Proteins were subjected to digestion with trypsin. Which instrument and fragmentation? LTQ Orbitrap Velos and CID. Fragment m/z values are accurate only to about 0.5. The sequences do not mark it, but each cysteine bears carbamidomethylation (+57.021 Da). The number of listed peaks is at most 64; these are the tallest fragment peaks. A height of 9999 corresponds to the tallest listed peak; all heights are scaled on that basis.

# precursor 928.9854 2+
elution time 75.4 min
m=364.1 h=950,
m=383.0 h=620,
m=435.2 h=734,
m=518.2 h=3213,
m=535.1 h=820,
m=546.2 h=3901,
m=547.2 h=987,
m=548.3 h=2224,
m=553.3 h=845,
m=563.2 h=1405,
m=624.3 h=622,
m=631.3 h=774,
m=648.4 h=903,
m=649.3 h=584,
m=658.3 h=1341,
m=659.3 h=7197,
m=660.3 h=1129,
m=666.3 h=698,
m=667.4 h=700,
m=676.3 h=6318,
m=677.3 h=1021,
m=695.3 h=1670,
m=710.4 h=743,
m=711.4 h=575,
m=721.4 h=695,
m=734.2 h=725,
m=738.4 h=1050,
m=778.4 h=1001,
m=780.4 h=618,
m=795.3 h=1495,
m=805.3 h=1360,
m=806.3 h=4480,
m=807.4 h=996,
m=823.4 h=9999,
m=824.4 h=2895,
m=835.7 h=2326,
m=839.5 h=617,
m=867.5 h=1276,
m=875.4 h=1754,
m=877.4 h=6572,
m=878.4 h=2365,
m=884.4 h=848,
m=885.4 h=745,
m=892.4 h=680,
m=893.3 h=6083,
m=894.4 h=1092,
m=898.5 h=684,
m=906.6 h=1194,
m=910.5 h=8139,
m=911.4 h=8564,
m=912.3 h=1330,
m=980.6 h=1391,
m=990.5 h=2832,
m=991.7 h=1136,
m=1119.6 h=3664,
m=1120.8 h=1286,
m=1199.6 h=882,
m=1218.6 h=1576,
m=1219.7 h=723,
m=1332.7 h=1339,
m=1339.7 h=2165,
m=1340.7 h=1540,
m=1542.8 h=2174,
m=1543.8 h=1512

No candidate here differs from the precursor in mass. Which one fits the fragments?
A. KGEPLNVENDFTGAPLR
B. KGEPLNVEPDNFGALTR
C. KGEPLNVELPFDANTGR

Which one? C, KGEPLNVELPFDANTGR. A count of matched b and y ions gives 7 for A, 10 for B and 12 for C.

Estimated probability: 99%
Ion assignments: y_8 (877.4), y_10 (1119.6), y_5 (518.2), y_9 (990.5), y_8 13C (878.4), y_14 (1542.8), b_12 (1339.7), y_11 (1218.6), b_12 13C (1340.7), y_14 13C (1543.8), b_9 (980.6), y_12 (1332.7), b_8 (867.5), y_9 13C (991.7), b_7 (738.4), a_7 (710.4), y_11 13C (1219.7), b_7-NH3 (721.4), y_7 (780.4), a_8 (839.5)